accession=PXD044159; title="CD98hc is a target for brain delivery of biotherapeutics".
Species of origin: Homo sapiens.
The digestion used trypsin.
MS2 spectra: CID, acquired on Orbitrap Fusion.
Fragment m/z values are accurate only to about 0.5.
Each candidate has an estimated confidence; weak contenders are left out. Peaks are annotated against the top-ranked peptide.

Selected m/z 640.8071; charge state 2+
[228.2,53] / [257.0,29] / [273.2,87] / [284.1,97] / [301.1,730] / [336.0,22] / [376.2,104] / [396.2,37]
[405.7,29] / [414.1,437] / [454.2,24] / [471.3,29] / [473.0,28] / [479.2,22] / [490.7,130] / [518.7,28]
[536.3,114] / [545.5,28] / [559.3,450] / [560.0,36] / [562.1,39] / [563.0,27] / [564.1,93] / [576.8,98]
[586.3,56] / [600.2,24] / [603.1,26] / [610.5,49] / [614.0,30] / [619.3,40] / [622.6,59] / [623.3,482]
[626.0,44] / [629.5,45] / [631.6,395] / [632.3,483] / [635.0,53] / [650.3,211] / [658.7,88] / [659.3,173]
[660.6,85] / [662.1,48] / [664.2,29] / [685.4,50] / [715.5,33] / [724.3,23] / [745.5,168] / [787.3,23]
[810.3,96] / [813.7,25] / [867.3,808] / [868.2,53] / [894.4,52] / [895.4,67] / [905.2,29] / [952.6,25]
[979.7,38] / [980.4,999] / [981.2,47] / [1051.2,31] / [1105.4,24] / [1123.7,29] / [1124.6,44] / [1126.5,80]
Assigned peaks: {"y1": 376.2, "y2": 536.3, "y3": 650.3, "y4": 810.3, "y4²⁺": 405.7, "y5": 867.3, "y6": 980.4, "y6²⁺": 490.7, "y7²⁺": 559.3, "b2": 301.1, "b3": 414.1, "b4": 471.3, "b7": 905.2, "b3-H2O": 396.2, "a2": 273.2, "precursor-H2O²⁺": 631.6, "y5 13C": 868.2}
ID: YHLGC[+57.0215]NC[+57.0215]K[+229.1629] 0.99
Modified residues: carbamidomethylation on C5, carbamidomethylation on C7 and a TMT 6/10/11-plex tag on K8
Calculated mass: 1279.6005 Da
Share of listed intensity explained: 60%
Bond coverage: 7 of 7
Organism: Homo sapiens
Stretches of unproven order: none